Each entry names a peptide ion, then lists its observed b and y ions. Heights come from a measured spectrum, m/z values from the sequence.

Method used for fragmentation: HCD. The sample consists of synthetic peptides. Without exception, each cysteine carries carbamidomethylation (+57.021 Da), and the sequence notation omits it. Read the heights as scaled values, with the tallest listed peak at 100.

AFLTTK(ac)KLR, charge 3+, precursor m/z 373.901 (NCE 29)
175.119   19% y1, 219.113   37% b2,
288.203   20% y2, 293.705   23% y4(2+),
344.229   46% y5(2+), 394.753   100% y6(2+),
416.298   31% y3, 451.295   64% y7(2+),
524.829   20% y8(2+), 586.404   50% y4,
687.451   59% y5, 788.499   60% y6

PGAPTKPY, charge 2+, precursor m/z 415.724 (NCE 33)
155.081   84% b2, 182.081   5% y1,
226.119   50% b3, 279.134   100% y2,
303.168   8% y5(2+), 323.171   6% b4,
325.187   5% b7(2+), 407.229   17% y3,
424.219   3% b5, 508.277   4% y4,
552.314   12% b6, 605.329   26% y5,
676.366   7% y6, 733.388   14% y7

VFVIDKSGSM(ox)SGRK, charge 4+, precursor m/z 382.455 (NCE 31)
147.113   19% y1, 224.137   1% y4(2+),
247.144   48% b2, 297.655   3% y5(2+),
303.214   2% y2, 341.171   4% y6(2+),
346.213   2% b3, 356.842   1% y10(3+),
360.235   6% y3, 369.682   7% y7(2+),
394.536   10% y11(3+), 413.198   26% y8(2+),
427.559   6% y12(3+), 447.267   24% y4,
477.245   69% y9(2+), 534.759   93% y10(2+),
591.301   100% y11(2+), 594.303   5% y5,
640.835   15% y12(2+), 681.335   6% y6,
738.356   22% y7, 825.388   48% y8,
953.483   6% y9, 1068.510   4% y10

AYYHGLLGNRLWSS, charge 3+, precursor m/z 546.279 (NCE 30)
106.050   100% y1, 193.082   82% y2,
235.108   26% b2, 379.161   12% y3,
492.245   11% y4, 535.230   20% b4,
573.296   72% b10(2+), 620.333   18% y11(2+),
629.838   83% b11(2+), 648.346   13% y5,
701.865   41% y12(2+), 705.336   58% b6,
722.878   60% b12(2+), 762.389   14% y6,
766.394   47% b13(2+), 783.397   12% y13(2+),
818.420   15% b7, 819.411   57% y7,
932.495   10% y8, 1102.600   11% y10

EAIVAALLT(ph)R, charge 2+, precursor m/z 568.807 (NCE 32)
175.119   25% y1, 201.087   91% b2,
314.171   52% b3, 413.239   9% b4,
469.217   7% y3, 582.301   22% y4,
653.338   46% y5, 724.375   100% y6,
823.444   63% y7, 936.528   16% y8

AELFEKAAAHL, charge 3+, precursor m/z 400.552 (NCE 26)
132.102   4% y1, 201.087   46% b2,
241.640   1% y5(2+), 269.161   22% y2,
305.687   7% y6(2+), 314.171   4% b3,
340.198   9% y3, 370.208   10% y7(2+),
411.235   13% y4, 443.743   73% y8(2+),
482.272   31% y5, 500.285   100% y9(2+),
564.806   34% y10(2+), 610.367   29% y6,
739.410   36% y7, 789.414   1% b7,
860.451   4% b8, 886.478   19% y8

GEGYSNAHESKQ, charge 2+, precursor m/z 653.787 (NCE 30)
147.076   100% y1, 187.071   59% b2,
244.093   43% b3, 275.171   26% y2,
362.203   43% y3, 407.156   8% b4,
450.712   16% y8(2+), 491.246   25% y4,
532.244   19% y9(2+), 560.755   86% y10(2+),
580.752   12% b11(2+), 625.276   9% y11(2+),
628.305   40% y5, 679.268   6% b7,
699.342   19% y6, 813.385   29% y7,
816.327   20% b8, 900.417   89% y8,
945.370   29% b9, 1063.480   11% y9,
1120.502   47% y10, 1160.497   27% b11

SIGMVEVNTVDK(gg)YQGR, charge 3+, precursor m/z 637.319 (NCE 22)
201.123   13% b2, 232.140   2% y2,
258.145   6% b3, 360.199   2% y3,
389.185   3% b4, 488.254   2% b5,
523.262   2% y4, 597.797   3% y9(2+),
617.296   1% b6, 647.331   4% y10(2+),
711.852   12% y11(2+), 761.386   23% y12(2+),
765.400   3% y5, 826.907   6% y13(2+),
830.408   1% b8, 855.417   100% y14(2+),
880.427   7% y6, 979.496   3% y7,
1080.543   2% y8, 1194.586   5% y9,
1293.655   1% y10, 1422.697   1% y11

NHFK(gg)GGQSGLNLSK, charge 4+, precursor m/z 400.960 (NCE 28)
147.113   50% y1, 234.145   83% y2,
252.109   47% b2, 287.682   4% y5(2+),
295.144   5% b7(3+), 321.161   10% b4(2+),
347.229   37% y3, 349.672   11% b5(2+),
378.183   10% b6(2+), 399.178   19% b3,
442.212   13% b7(2+), 461.272   100% y4,
480.759   4% y10(2+), 485.728   8% b8(2+),
514.239   27% b9(2+), 574.356   30% y5,
631.377   20% y6, 641.315   19% b4,
698.337   11% b5, 718.409   16% y7

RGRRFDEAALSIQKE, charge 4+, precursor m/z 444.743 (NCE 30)
148.060   16% y1, 259.153   2% y4(2+),
263.481   49% b6(3+), 263.670   1% b4(2+),
276.155   40% y2, 302.669   1% y5(2+),
306.495   21% b7(3+), 330.174   26% b8(3+),
337.204   2% b5(2+), 353.853   46% b9(3+),
391.548   17% b10(3+), 394.717   23% b6(2+),
404.214   16% y3, 420.558   34% b11(3+),
430.248   1% y8(2+), 458.253   4% b12(3+),
459.239   7% b7(2+), 494.757   26% b8(2+),
500.939   5% b13(3+), 517.298   15% y4,
530.276   100% b9(2+), 586.818   29% b10(2+),
604.330   31% y5, 630.334   23% b11(2+),
686.876   13% b12(2+), 717.414   5% y6,
750.905   1% b13(2+), 788.427   2% b6,
988.531   2% y9

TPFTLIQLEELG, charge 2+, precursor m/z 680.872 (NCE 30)
189.123   77% y2, 346.176   12% b3,
447.224   15% b4, 560.308   43% b5,
673.392   65% b6, 801.451   100% b7,
914.535   50% b8, 1043.577   45% b9,
1172.620   39% b10

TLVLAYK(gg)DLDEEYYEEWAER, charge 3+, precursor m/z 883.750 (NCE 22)
175.119   10% y1, 215.139   91% b2,
304.162   17% y2, 314.207   67% b3,
375.199   25% y3, 427.292   24% b4,
491.717   8% y7(2+), 498.329   24% b5,
561.278   32% y4, 573.249   16% y8(2+),
637.770   4% y9(2+), 661.392   11% b6,
688.359   5% b11(2+), 690.321   32% y5,
702.291   5% y10(2+), 752.880   17% b12(2+),
819.363   48% y6, 834.412   14% b13(2+),
903.530   8% b7, 915.943   4% b14(2+),
980.465   6% b15(2+), 982.427   57% y7,
994.929   30% y14(2+), 1044.986   7% b16(2+),
1076.461   78% y15(2+), 1111.979   88% y16(2+),
1131.641   9% b9, 1145.490   36% y8,
1168.521   100% y17(2+), 1218.056   84% y18(2+),
1246.668   6% b10, 1274.532   10% y9,
1403.575   5% y10, 1504.753   14% b12,
1518.602   5% y11, 1667.816   8% b13

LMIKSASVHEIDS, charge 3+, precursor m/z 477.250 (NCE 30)
106.050   94% y1, 221.077   32% y2,
245.132   61% b2, 334.161   2% y3,
358.216   6% b3, 484.273   64% b9(2+),
536.767   9% y10(2+), 548.795   100% b10(2+),
573.343   6% b5, 593.309   12% y11(2+),
600.262   8% y5, 605.337   13% b11(2+),
644.380   4% b6, 658.829   14% y12(2+),
662.850   53% b12(2+), 699.331   3% y6,
731.412   3% b7, 786.363   4% y7,
830.480   21% b8, 857.400   3% y8,
944.432   11% y9